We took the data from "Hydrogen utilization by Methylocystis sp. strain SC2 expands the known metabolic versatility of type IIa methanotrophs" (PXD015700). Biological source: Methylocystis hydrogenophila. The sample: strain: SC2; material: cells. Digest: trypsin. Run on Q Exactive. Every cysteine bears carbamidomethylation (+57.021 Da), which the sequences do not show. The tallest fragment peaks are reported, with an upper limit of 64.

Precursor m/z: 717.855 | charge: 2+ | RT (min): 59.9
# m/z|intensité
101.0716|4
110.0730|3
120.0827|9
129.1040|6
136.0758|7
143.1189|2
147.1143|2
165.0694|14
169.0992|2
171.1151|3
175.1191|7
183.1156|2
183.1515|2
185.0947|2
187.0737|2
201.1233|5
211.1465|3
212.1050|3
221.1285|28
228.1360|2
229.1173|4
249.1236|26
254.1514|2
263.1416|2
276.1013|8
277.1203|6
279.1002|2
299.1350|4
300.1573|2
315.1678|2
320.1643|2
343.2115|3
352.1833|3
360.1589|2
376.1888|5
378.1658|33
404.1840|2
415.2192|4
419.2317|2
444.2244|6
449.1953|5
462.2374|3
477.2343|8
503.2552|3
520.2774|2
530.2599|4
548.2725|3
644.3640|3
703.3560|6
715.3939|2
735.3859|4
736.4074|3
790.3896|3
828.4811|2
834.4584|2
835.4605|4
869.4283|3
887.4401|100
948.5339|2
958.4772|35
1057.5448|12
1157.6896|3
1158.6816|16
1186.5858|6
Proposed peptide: TFEVAPSPSAMAAR (0.85)
Elemental formula: C62H99N17O20S | Calculated monoisotopic mass: 1433.6973 Da | Intensity explained: 69% | Backbone bonds with an ion: 7 of 13 | Precursor neutral mass: 1433.695 Da | Residues whose order the peaks leave open: T1-F2, P8-A13
Peak assignments: [(175.1191, "y1"), (703.3560, "y7"), (352.1833, "y7^2"), (790.3896, "y8"), (887.4401, "y9"), (444.2244, "y9^2"), (958.4772, "y10"), (1057.5448, "y11"), (1186.5858, "y12"), (249.1236, "b2"), (378.1658, "b3"), (477.2343, "b4"), (548.2725, "b5"), (869.4283, "y9-18"), (360.1589, "b3-18"), (530.2599, "b5-18"), (221.1285, "a2"), (520.2774, "a5"), (169.0992, "int AP"), (201.1233, "int EV-28"), (229.1173, "int EV"), (277.1203, "int FE"), (300.1573, "int EVA"), (376.1888, "int FEV"), (120.0827, "imm(F)")]